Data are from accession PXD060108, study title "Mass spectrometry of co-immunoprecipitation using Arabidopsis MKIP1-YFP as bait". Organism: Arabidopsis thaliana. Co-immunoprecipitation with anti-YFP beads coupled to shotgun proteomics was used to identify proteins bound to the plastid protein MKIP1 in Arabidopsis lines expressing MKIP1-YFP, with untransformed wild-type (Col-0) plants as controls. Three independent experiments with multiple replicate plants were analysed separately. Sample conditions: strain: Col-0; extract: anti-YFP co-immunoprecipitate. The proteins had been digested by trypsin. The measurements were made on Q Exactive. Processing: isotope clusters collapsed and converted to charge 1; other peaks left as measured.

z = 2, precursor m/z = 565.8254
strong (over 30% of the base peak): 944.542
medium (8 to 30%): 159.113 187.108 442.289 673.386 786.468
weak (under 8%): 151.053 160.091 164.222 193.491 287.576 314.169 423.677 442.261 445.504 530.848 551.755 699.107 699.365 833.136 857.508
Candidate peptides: {"SVSALDNVVVK": "90%"}
PTMs: none | Elemental formula: C49H87N13O17 | Theoretical neutral mass: 1129.6343 Da | Mass error: +1.7 ppm | Matched intensity: 75% | Cleavages seen: 4 of 10 | Observed mass: 1129.636 Da | Residues the ladder does not order: S1-V2, D6-K11
Assignments:
mz,ion
159.113,a2+
187.108,b2+
673.386,y6+
786.468,y7+
857.508,y8+
944.542,y9+